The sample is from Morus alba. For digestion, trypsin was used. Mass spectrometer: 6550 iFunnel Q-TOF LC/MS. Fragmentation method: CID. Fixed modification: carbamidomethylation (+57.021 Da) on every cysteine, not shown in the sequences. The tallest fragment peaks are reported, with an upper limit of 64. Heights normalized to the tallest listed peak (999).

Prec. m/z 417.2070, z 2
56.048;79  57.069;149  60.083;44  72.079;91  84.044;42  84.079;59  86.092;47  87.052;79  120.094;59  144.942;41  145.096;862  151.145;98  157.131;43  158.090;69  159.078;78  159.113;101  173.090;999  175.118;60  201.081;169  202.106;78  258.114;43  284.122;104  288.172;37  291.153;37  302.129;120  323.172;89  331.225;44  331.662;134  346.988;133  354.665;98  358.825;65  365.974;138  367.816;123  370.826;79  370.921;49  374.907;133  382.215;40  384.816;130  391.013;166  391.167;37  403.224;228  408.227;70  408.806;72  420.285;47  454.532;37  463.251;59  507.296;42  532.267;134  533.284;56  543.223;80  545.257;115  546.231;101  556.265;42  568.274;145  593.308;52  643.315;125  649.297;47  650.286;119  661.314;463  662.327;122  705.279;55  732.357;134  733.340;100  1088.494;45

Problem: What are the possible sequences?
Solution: ATEELDR (0.90)

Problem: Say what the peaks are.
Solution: Imm-E-H2O = 84.044 | Imm-L/I = 86.092 | a2 = 145.096 | y1-NH3 = 158.090 | b2 = 173.090 | y1 = 175.118 | b3-H2O = 284.122 | b3 = 302.129 | y3 = 403.224 | y4 = 532.267 | y5-H2O = 643.315 | y5 = 661.314